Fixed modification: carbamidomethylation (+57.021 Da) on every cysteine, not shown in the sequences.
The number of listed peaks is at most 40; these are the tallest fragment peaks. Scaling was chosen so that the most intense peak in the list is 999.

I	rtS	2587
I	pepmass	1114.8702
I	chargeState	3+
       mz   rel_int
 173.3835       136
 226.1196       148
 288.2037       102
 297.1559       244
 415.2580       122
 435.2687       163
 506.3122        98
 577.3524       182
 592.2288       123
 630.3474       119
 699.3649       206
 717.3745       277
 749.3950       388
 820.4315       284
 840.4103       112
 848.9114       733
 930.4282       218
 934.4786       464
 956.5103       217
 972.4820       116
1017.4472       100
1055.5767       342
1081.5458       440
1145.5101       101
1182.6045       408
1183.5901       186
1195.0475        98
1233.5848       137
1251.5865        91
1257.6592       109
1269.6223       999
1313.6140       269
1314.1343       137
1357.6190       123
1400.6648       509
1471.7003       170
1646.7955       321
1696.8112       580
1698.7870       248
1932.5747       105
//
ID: SLITSGASPAAVTTMEEPQAMSTFNAGDAAFLR
Confidence: near certain
Modified residues: none
Elemental formula: C143H228N38O50S2
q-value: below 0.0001
From protein: Putative ABC transporter-binding protein (FEAC_27220, A0A0D8FQH5)
Residues: 255-287
Species: Ferrimicrobium acidiphilum
Precursor neutral mass: 3341.589 Da
Stretches of unproven order: S1-T4, S5-A7, P9-A11, M15-E17, P18-Q19, G27-D28, L32-R33
Fragment ions:
| m/z | ion |
|---|---|
| 226.1196 | int PQ |
| 288.2037 | y2+ |
| 297.1559 | int PQA |
| 415.2580 | b4+ |
| 435.2687 | y3+ |
| 506.3122 | y4+ |
| 577.3524 | y5+ |
| 630.3474 | b7+ |
| 699.3649 | b8-H2O+ |
| 717.3745 | b8+ |
| 749.3950 | y7+ |
| 820.4315 | y8+ |
| 848.9114 | y16++ |
| 934.4786 | y9+ |
| 956.5103 | b11+ |
| 1055.5767 | b12+ |
| 1081.5458 | y10+ |
| 1182.6045 | y11+ |
| 1257.6592 | b14+ |
| 1269.6223 | y12+ |
| 1313.6140 | y25++ |
| 1400.6648 | y13+ |
| 1471.7003 | y14+ |
| 1646.7955 | b17+ |
| 1696.8112 | y16+ |

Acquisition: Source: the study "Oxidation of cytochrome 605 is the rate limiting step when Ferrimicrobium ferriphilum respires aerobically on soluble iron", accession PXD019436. The sample comes from Ferrimicrobium acidiphilum DSM 19497. The sample: strain: DSM 19497; material: cells. Enzyme used for proteolysis: trypsin. These are HCD spectra acquired on Orbitrap Fusion.